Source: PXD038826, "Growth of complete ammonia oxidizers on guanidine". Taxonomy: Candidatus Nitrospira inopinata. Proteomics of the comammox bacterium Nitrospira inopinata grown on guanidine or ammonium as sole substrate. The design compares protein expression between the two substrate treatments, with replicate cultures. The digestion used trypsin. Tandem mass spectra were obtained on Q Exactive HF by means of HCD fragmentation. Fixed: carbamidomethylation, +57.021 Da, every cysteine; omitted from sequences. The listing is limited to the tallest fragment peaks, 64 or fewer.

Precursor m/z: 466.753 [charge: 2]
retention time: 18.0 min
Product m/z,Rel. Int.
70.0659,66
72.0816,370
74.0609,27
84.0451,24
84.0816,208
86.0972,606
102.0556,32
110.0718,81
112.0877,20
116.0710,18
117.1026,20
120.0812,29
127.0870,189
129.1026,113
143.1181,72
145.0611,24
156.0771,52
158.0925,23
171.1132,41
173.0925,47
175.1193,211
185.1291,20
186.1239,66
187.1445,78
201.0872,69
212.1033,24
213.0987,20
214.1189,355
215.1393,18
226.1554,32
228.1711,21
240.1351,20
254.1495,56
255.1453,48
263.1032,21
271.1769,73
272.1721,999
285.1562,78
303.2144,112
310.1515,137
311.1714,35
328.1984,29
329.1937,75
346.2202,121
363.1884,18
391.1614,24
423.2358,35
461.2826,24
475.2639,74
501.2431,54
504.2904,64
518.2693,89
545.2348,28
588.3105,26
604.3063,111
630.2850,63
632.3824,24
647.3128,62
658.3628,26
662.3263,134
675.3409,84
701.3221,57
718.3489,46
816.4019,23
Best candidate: VK(+43.01)GAFDPR, 0.65; else (+43.01)-VKGAFDPR, 0.20
Matched peaks for the leading candidate:
  272.1721 y2
  72.0816 immonium V
  175.1193 y1
  662.3263 y6
  271.1769 b2
  70.0659 immonium P
  254.1495 b2-NH3
  255.1453 y2-NH3
  311.1714 b3-NH3
  120.0812 immonium F
  328.1984 b3
  391.1614 int(GAFD)
  158.0925 y1-NH3
  816.4019 y7-NH3
  112.0877 immonium R-NH3